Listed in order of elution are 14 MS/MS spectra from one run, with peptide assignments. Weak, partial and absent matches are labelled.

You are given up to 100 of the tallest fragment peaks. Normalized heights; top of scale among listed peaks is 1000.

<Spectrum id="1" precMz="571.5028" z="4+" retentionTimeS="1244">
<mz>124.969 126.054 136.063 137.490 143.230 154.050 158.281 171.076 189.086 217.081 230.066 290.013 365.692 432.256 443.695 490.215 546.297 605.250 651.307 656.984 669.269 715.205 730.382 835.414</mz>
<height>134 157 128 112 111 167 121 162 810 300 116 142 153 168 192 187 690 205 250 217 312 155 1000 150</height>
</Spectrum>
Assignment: SEPSDHSRHS(ph)PQQPSNGSLR (prob. 0.70) / SEPSDHS(ph)RHSPQQPSNGSLR (prob. 0.15)
Same sequence; the site is what is uncertain.
Fragment matches under the best match:
189.09: a2
217.08: b2
365.69: y7(2+)
432.26: y4
546.30: y5
730.38: y7
835.41: y15-H3PO4(2+)

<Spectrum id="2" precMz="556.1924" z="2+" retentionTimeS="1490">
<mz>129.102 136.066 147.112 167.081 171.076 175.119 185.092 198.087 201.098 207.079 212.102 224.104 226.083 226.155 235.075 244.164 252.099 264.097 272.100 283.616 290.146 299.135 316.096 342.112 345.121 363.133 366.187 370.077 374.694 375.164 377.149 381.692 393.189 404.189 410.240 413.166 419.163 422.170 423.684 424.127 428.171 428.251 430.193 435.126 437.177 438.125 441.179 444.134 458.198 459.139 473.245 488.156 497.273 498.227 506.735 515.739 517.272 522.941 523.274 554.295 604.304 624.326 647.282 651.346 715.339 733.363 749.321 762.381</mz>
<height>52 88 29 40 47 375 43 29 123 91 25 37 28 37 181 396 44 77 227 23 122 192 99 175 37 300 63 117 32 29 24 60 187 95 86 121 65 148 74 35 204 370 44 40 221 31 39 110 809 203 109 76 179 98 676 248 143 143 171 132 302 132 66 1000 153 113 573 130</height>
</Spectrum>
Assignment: SM(ox)S(ph)PTST(ph)PK (prob. 0.35) / SM(ox)S(ph)PT(ph)STPK (prob. 0.20) / SM(ox)S(ph)PTS(ph)TPK (prob. 0.20) / S(ph)M(ox)S(ph)PTSTPK (prob. 0.10)
Same sequence; the site is what is uncertain.
Fragment matches under the best match:
129.10: y1-H2O
147.11: y1
171.08: b2-CH4SO
207.08: a2
226.16: y2-H2O
235.08: b2
244.16: y2
435.13: b4-CH4SO

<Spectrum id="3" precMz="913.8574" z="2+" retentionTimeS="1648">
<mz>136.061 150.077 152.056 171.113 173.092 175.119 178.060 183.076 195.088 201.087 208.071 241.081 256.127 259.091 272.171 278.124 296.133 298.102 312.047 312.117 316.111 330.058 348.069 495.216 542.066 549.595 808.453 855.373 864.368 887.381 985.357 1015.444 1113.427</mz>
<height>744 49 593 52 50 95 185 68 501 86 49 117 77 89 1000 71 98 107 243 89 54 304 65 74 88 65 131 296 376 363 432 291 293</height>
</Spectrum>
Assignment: EAEEGPTGASESQDS(ph)PR (prob. 0.85) / EAEEGPTGASES(ph)QDSPR (prob. 0.05)
Same sequence; the site is what is uncertain.
Fragment matches under the best match:
173.09: a2
175.12: y1
183.08: b2-H2O
201.09: b2
256.13: internal GPT
272.17: y2
298.10: internal EEG-H2O
312.12: b3-H2O
316.11: internal EEG
887.38: y8-H3PO4
985.36: y8
1015.44: y10-H3PO4
1113.43: y10

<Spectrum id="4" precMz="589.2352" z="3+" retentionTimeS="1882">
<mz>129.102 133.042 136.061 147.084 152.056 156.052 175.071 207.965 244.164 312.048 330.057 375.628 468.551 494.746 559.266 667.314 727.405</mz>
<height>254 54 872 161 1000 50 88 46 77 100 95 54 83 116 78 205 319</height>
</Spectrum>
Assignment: SSC(cam)S(ph)FETC(cam)PRPTEK (prob. 0.85)
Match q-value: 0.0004
Fragment matches:
129.10: y1-H2O
133.04: C(cam) immonium
175.07: b2
494.75: y8(2+)
559.27: y9(2+)
667.31: y11-H3PO4(2+)
727.41: y6

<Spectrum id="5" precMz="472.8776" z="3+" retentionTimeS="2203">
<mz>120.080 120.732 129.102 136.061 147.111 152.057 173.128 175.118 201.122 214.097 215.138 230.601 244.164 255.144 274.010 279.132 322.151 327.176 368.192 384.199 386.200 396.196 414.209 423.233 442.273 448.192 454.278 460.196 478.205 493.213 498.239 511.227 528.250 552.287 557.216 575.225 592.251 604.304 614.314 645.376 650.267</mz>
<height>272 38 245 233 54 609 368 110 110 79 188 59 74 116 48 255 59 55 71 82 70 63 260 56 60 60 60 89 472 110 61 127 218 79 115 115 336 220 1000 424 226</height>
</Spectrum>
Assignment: KQELDLNSS(ph)M(ox)R (prob. 0.60) / KQELDLNS(ph)SM(ox)R (prob. 0.35)
Same sequence; the site is what is uncertain.
Fragment matches under the best match:
120.08: b2-H2O(2+)
175.12: y1
322.15: y2
368.19: b3-H2O
386.20: b3
478.21: y4-H3PO4
592.25: y5-H3PO4
614.31: b5

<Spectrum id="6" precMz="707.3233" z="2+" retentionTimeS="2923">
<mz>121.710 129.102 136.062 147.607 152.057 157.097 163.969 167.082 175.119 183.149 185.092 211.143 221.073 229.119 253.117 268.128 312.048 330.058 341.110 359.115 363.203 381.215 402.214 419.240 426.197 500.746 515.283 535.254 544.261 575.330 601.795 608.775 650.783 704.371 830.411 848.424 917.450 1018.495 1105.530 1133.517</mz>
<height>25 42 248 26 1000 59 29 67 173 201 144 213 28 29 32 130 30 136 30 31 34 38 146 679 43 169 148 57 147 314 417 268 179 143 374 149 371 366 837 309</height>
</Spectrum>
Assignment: LPSTS(ph)GSEGVPFR (prob. 0.80) / LPSTSGS(ph)EGVPFR (prob. 0.15)
Same sequence; the site is what is uncertain.
Fragment matches under the best match:
129.10: internal GV-CO
157.10: internal GV
167.08: internal PS-H2O
175.12: y1
183.15: a2
185.09: internal PS
211.14: b2
381.22: b4-H2O
402.21: y3-NH3
419.24: y3
575.33: y5
601.80: y12-H3PO4(2+)
650.78: y12(2+)
704.37: y6
830.41: y8-H2O
848.42: y8
917.45: y9-H3PO4
1018.50: y10-H3PO4
1105.53: y11-H3PO4

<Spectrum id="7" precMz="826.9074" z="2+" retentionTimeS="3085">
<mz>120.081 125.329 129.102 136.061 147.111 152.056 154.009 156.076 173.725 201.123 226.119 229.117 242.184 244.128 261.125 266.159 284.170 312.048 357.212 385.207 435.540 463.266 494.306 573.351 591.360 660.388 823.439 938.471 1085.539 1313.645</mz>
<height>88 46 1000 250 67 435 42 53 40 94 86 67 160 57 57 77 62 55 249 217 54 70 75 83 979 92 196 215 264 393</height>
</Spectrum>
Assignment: LKDLFDYS(ph)PPLHK (prob. 0.99)
Fragment matches:
120.08: F immonium
129.10: y1-H2O
147.11: y1
201.12: internal DL-CO
229.12: internal DL
242.18: b2
244.13: internal KD
266.16: y2-H2O
284.17: y2
357.21: b3
494.31: y4
591.36: y5
660.39: y6-H3PO4
823.44: y7-H3PO4
938.47: y8-H3PO4
1085.54: y9-H3PO4
1313.65: y11-H3PO4

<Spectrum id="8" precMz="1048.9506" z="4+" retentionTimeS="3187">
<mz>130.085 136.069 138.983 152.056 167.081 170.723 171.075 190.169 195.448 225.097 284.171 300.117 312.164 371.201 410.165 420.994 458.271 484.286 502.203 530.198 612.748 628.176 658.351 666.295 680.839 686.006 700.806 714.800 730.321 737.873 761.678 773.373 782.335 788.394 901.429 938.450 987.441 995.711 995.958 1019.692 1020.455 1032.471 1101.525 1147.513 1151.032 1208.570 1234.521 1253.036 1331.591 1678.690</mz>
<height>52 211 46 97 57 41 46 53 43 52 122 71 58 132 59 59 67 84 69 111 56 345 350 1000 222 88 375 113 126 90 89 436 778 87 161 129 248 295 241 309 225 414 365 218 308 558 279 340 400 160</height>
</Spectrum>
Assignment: QS(ph)PDHPTVGAGVLHITENGPTEVDYS(ph)PSDMQDSSLSHK (prob. 0.85)
Fragment matches:
130.09: y1-NH3
225.10: internal SH
284.17: y2
300.12: internal PSD
371.20: y3
410.17: b4-H3PO4
484.29: y4
628.18: b5-NH3
658.35: y6
666.30: y12(2+)
700.81: y13-H3PO4(2+)
730.32: b14-NH3(2+)
773.37: y7
782.34: y14-H3PO4(2+)
901.43: y8
987.44: b19-NH3(2+)
995.96: b19(2+)
1032.47: y9
1147.51: y10
1234.52: y11
1331.59: y12
1678.69: y15-H3PO4

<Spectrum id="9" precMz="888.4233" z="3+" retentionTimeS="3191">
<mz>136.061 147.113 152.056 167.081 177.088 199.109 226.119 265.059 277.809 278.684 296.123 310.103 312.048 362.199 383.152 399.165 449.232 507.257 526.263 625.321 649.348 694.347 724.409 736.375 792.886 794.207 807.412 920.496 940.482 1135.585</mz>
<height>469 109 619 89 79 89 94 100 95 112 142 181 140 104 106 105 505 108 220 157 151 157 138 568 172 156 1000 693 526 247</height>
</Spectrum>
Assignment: TPNNVVSTPAPS(ph)PDASQLASSLSSQK (prob. 0.85)
Fragment matches:
147.11: y1
199.11: b2
296.12: b3-NH3
362.20: y3
449.23: y4
526.26: b5
625.32: b6
649.35: y6
694.35: b7-H2O
736.38: y7
792.89: y16-H3PO4(2+)
807.41: y8
920.50: y9
1135.59: y11

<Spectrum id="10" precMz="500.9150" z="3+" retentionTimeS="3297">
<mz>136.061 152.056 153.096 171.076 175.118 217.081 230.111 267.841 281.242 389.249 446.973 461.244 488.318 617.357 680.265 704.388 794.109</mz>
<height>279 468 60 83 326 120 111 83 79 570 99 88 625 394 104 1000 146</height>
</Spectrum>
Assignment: TQS(ph)SLTVSEVLTR (prob. 0.45) / TQSS(ph)LTVSEVLTR (prob. 0.35) / TQSSLT(ph)VSEVLTR (prob. 0.10) / T(ph)QSSLTVSEVLTR (prob. 0.05)
Same sequence; the site is what is uncertain.
Fragment matches under the best match:
175.12: y1
217.08: internal SE
230.11: b2
389.25: y3
488.32: y4
617.36: y5
680.27: b6-H2O
704.39: y6

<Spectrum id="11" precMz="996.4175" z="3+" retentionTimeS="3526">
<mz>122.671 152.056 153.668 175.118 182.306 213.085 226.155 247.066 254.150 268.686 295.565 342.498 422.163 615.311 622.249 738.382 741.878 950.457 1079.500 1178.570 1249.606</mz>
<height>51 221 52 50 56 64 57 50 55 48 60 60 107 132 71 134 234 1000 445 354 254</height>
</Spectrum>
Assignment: EHNSM(ox)WASLSS(ph)PDAEAVEPDFSSIER (prob. 0.35) / EHNS(ph)M(ox)WASLSSPDAEAVEPDFSSIER (prob. 0.10) / EHNSM(ox)WAS(ph)LSSPDAEAVEPDFSSIER (prob. 0.10) / EHNSM(ox)WASLS(ph)SPDAEAVEPDFSSIER (prob. 0.10)
Same sequence; the site is what is uncertain.
Fragment matches under the best match:
175.12: y1
213.09: internal PD
738.38: y6
950.46: y8
1079.50: y9
1178.57: y10
1249.61: y11

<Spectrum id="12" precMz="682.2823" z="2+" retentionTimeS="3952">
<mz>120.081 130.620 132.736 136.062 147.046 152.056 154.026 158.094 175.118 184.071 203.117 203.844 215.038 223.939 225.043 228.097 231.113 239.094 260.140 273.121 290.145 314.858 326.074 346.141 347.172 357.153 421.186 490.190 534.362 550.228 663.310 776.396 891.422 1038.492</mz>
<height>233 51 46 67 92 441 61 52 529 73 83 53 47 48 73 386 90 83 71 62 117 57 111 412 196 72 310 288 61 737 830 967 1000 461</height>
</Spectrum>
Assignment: S(ph)GTFDLLEMDR (prob. 0.75) / SGT(ph)FDLLEMDR (prob. 0.25)
Same sequence; the site is what is uncertain.
Fragment matches under the best match:
120.08: F immonium
158.09: y1-NH3
175.12: y1
228.10: b3-H3PO4
273.12: y2-NH3
290.15: y2
326.07: b3
421.19: y3
490.19: b5-H3PO4
550.23: y4
663.31: y5
776.40: y6
891.42: y7
1038.49: y8

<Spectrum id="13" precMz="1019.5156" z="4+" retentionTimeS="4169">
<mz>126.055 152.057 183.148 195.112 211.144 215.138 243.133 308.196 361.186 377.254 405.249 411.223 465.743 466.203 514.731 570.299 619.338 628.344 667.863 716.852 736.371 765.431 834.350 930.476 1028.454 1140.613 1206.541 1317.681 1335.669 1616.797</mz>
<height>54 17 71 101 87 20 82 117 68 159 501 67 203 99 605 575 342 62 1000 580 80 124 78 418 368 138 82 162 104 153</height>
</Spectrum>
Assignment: LEVSVDGLTLSPDPEERPGAEGAPLLPPPLPPPS(ph)PPGSGR (prob. 0.60)
Fragment matches:
183.15: internal PL-CO
195.11: internal PP
211.14: internal PL
215.14: a2
243.13: b2
308.20: internal LPP
405.25: internal LPPP
411.22: b4-H2O
465.74: y10-H3PO4(2+)
466.20: y9(2+)
514.73: y10(2+)
570.30: y6
619.34: y13-H3PO4(2+)
667.86: y14-H3PO4(2+)
716.85: y14(2+)
736.37: y8-H3PO4
834.35: y8
930.48: y10-H3PO4
1028.45: y10
1140.61: y12-H3PO4

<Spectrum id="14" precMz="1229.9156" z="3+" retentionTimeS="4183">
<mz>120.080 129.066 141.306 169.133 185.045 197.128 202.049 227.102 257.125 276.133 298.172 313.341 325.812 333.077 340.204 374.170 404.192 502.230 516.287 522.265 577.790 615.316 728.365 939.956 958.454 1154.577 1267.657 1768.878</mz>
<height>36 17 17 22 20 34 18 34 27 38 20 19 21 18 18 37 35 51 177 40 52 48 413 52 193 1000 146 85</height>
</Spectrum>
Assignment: SLPVHTS(ph)PQNMLMFQQPEFQLPVTEPDINNR (prob. 0.70) / SLPVHT(ph)SPQNMLMFQQPEFQLPVTEPDINNR (prob. 0.15)
Same sequence; the site is what is uncertain.
Fragment matches under the best match:
120.08: F immonium
169.13: internal PV-CO
197.13: internal PV
227.10: internal PE
257.13: internal QQ
276.13: internal FQ
298.17: b3
374.17: internal PEF
404.19: internal FQQ
502.23: internal QPEF
516.29: y4
522.27: b10-H3PO4(2+)
577.79: y10(2+)
728.37: y6
958.45: y8
1154.58: y10
1267.66: y11
1768.88: y15

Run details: Sample species: Homo sapiens. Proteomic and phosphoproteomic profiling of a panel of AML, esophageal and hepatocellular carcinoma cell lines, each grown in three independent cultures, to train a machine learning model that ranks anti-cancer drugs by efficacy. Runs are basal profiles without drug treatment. The sample: material: cancer cell line. Peptides were generated by digestion with trypsin. The instrument used was Q Exactive Plus.